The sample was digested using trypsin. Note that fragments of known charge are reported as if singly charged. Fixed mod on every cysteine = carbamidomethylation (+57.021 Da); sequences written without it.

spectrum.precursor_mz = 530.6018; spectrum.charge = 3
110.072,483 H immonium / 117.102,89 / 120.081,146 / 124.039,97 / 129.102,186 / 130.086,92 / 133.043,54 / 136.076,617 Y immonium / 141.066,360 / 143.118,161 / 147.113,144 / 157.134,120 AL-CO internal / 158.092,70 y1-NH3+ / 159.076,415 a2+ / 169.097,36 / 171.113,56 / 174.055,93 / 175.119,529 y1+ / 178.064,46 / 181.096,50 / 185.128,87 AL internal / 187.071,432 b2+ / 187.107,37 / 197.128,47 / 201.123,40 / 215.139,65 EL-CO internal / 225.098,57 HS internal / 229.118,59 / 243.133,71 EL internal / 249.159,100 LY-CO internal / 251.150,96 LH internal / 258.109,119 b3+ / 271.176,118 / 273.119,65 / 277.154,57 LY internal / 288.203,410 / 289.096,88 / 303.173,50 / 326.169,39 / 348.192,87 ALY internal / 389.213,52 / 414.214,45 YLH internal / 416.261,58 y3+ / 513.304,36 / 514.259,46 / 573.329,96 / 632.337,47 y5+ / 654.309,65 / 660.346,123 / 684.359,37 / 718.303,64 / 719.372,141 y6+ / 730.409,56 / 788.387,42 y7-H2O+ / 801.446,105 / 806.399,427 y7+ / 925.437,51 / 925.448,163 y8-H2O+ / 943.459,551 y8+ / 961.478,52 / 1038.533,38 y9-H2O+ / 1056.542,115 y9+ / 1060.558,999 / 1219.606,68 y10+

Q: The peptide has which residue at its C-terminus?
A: It is arginine (R).

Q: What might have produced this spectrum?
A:
  GEALYLHSSSELQR (0.99)